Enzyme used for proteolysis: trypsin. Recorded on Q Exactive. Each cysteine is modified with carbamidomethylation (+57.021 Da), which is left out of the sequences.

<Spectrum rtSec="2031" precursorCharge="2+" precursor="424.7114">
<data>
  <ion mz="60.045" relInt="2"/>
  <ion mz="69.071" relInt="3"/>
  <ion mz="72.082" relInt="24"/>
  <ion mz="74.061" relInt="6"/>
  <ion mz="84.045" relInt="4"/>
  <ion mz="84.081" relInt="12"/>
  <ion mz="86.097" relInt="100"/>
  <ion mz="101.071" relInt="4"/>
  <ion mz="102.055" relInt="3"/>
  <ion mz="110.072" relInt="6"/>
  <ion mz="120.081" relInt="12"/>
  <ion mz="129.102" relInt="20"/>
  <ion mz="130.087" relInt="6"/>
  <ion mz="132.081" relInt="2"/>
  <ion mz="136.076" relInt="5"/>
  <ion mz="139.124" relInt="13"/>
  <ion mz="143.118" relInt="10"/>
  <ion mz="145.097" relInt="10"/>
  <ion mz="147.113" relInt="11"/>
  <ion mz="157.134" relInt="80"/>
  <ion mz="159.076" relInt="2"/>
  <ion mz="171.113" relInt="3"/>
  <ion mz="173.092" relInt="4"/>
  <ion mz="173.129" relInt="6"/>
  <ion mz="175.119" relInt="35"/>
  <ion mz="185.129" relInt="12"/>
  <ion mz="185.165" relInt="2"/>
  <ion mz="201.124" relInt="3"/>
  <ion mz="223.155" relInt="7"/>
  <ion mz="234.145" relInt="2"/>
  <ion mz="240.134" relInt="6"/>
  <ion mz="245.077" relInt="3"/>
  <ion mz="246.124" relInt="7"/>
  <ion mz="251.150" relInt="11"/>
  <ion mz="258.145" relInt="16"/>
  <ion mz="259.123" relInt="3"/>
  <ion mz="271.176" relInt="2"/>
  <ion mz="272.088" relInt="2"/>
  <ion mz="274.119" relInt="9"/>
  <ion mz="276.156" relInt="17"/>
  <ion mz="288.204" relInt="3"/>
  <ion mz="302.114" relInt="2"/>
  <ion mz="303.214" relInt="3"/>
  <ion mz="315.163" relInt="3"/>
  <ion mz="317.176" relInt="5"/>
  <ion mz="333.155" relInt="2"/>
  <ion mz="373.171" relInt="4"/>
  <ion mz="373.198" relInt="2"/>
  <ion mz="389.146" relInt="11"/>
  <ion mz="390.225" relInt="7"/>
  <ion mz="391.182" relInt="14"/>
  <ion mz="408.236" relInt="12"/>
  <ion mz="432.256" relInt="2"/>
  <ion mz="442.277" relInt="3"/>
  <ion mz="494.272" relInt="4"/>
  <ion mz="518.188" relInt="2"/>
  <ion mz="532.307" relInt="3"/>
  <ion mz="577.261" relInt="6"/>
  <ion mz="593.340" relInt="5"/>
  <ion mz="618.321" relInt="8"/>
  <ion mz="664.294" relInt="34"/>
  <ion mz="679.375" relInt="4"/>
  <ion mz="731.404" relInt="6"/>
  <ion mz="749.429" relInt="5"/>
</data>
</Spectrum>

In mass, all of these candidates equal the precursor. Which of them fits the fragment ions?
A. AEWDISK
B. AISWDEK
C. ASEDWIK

B
Matched ions (b and y): 2 for A, 6 for B and 2 for C.

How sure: 99%
Fragment matches: Imm-S at 60.045; Imm-E-H2O at 84.045; Imm-K-NH3 at 84.081; Imm-L/I at 86.097; Imm-E at 102.055; y1-H2O+ at 129.102; y1-NH3+ at 130.087; y1+ at 147.113; a2+ at 157.134; internal IS-CO at 173.129; b2+ at 185.129; internal IS at 201.124; internal DE at 245.077; internal SW-CO at 246.124; y2-H2O+ at 258.145; internal SW at 274.119; y2+ at 276.156; internal WD at 302.114; y3-H2O+ at 373.171; internal SWD at 389.146; y3+ at 391.182; internal SWDE at 518.188; y4+ at 577.261; y5+ at 664.294